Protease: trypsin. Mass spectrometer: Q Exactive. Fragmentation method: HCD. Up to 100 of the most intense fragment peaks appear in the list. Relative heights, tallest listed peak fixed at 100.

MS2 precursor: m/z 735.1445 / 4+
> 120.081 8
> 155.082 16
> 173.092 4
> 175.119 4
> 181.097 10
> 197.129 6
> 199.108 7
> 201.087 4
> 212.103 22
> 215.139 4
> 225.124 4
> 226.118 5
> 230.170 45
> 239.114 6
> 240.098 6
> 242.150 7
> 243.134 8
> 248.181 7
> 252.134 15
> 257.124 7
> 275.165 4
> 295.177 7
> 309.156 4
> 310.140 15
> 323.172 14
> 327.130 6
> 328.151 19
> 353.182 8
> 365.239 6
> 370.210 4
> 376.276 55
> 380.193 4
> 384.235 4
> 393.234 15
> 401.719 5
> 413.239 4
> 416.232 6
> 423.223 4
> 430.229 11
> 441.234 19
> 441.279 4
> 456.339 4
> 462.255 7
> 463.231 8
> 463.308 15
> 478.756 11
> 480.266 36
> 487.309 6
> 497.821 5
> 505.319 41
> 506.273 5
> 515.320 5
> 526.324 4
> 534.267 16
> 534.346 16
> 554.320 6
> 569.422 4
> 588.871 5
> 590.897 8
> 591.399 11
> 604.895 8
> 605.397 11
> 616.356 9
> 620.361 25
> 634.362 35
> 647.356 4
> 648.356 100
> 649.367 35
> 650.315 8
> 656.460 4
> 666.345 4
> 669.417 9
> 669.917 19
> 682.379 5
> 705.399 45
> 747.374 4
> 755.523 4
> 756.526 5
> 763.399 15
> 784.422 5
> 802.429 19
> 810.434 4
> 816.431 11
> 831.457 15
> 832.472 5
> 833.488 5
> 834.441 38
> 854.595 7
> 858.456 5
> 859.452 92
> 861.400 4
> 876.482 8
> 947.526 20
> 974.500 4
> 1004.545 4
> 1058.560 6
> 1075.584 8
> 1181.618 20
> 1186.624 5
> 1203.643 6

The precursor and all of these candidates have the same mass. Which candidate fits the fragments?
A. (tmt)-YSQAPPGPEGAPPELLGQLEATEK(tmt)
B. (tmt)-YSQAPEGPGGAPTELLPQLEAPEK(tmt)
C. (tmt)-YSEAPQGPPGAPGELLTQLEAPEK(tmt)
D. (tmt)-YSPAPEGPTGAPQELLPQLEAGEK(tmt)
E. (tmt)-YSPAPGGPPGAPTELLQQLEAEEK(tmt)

Chosen: E ((tmt)-YSPAPGGPPGAPTELLQQLEAEEK(tmt)).

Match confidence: almost certain
Assignments: 376.276 y1; 505.319 y2; 634.362 y3; 705.399 y4; 834.441 y5; 947.526 y6; 1075.584 y7; 1203.643 y8; 393.234 b1; 480.266 b2; 648.356 b4; 802.429 b6; 859.452 b7; 1181.618 b11; 487.309 y2-H2O; 616.356 y3-H2O; 816.431 y5-H2O; 1058.560 y7-NH3; 1186.624 y8-NH3; 462.255 b2-H2O; 784.422 b6-H2O; 365.239 a1; 620.361 a4; 831.457 a7; 155.082 int. PG; 173.092 int. EA-CO; 181.097 int. PT-H2O; 199.108 int. PT; 201.087 int. EA; 212.103 int. PGG; 215.139 int. EL-CO; 225.124 int. EL-H2O; 226.118 int. APG; 242.150 int. LQ; 243.134 int. EL; 252.134 int. GPP; 257.124 int. QQ; 309.156 int. PGGP; 310.140 int. PTE-H2O; 323.172 int. PAPG; 328.151 int. PTE; 353.182 int. SPAP; 370.210 int. LQQ; 380.193 int. PAPGG; 441.234 int. PTEL; 463.231 int. PGGPPG; 554.320 int. PTELL; 682.379 int. PTELLQ; 230.170 cleaved tag